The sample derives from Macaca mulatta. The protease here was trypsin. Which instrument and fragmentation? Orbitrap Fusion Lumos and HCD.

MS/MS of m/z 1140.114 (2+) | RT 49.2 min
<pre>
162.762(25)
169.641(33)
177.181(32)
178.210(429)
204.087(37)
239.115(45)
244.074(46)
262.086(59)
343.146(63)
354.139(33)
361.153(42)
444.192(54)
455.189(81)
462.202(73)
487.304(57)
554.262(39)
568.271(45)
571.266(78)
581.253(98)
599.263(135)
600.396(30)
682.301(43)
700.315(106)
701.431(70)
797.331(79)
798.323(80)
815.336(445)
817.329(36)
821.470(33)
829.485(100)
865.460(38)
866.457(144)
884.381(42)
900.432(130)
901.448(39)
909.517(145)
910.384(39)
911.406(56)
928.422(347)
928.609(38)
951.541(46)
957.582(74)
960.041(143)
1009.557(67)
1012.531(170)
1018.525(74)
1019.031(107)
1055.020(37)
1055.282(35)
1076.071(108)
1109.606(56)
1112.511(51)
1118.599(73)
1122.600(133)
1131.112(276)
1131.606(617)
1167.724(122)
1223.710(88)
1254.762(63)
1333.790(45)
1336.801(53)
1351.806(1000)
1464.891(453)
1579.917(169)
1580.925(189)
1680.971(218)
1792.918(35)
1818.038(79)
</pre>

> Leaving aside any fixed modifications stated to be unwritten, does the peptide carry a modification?
Yes, carbamidomethylation on C1.

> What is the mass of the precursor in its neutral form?
Neutral mass: 2278.213 Da; formula: (m/z − 1.00728) × 2.

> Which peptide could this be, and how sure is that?
C[+57.0215]TVTHTDLPSPLKQTISRPK
ID confidence: near certain

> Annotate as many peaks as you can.
239.115 internal TH, 244.074 b2-H2O, 262.086 b2, 343.146 b3-H2O, 354.139 internal HTD, 361.153 b3, 444.192 b4-H2O, 455.189 internal THTD, 462.202 b4, 487.304 y4, 571.266 a5, 581.253 b5-H2O, 599.263 b5, 682.301 b6-H2O, 700.315 b6, 701.431 y6, 797.331 b7-H2O, 815.336 b7, 829.485 y7, 900.432 a8, 909.517 y16^2, 928.422 b8, 951.541 y17-NH3^2, 957.582 y8, 960.041 y17^2, 1018.525 b18^2, 1019.031 b18^2+i, 1112.511 b10, 1131.112 precursor-H2O^2, 1131.606 precursor-NH3^2, 1167.724 y10, 1254.762 y11, 1333.790 y12-H2O, 1351.806 y12, 1464.891 y13, 1579.917 y14, 1580.925 y14+i, 1680.971 y15, 1792.918 b16, 1818.038 y16